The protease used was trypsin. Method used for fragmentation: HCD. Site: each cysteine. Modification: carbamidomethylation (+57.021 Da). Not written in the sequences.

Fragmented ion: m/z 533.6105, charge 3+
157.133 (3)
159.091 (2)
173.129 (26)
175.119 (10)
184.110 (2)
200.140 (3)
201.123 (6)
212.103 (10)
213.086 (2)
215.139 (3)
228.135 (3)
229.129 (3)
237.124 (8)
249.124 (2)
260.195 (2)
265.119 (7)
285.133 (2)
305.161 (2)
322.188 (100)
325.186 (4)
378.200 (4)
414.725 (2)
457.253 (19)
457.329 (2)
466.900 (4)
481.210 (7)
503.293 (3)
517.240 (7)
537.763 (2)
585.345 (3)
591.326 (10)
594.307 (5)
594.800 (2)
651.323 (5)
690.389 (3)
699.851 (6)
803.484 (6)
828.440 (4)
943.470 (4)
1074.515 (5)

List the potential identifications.
1) SIPNIMDGWKPGQR - 0.99

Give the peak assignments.
159.091 W immonium | 173.129 a2 | 175.119 y1 | 201.123 b2 | 229.129 y4^2 | 325.186 internal-IPN | 414.725 y7^2 | 457.253 y4 | 466.900 y12^3 | 537.763 y9^2 | 585.345 y5 | 594.307 y10^2 | 651.323 y11^2 | 699.851 y12^2 | 828.440 y7 | 943.470 y8 | 1074.515 y9